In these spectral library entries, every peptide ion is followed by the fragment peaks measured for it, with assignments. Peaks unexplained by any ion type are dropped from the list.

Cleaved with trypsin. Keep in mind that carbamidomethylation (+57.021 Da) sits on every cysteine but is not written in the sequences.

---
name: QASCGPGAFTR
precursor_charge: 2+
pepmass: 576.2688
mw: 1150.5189
moz: [567.270,705.383,648.350,865.381,952.393,1023.498]
intensity: [1000,903,406,406,203,203]
label: ["parent-H2O(2+)","y7","y6","y8","y9","y10"]
Confidence: 99%

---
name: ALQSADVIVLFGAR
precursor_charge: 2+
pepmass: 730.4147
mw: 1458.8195
moz: [662.398,989.576,775.487,1147.638,286.145,1060.635,1257.723,563.333,185.131,450.248,303.177,313.193,157.132,454.235]
intensity: [1000,902,828,805,734,541,495,409,395,351,293,293,287,236]
label: ["y6","y9","y7","y11","y3-NH3","y10","y12-H2O","y5","b2","y4","y3","b3","a2","b5-NH3"]
Confidence: 99%

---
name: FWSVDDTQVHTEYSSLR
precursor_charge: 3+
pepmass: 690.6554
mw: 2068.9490
moz: [1736.809,992.478,306.161,855.418,334.154,1550.705,1091.540,1649.774,120.081,754.362,625.327,974.471,1219.607,718.345,1718.805,1320.656,1922.885,403.176,2069.967,462.266,421.182,314.099,332.109,417.168,1201.591,460.172]
intensity: [1000,891,580,513,476,412,406,264,229,214,176,165,139,137,132,101,92,91,88,77,77,69,67,53,51,50]
label: ["y15","y8","a2","y7","b2","y13","y9","y14","Imm-F","y6","y5","y8-H2O","y10","y12(2+)","y15-H2O","y11","y16","b3-H2O","parent","y4","b3","internal DDT-H2O","internal DDT","internal SVDD","y10-H2O","internal DDTQ"]
Confidence: 99%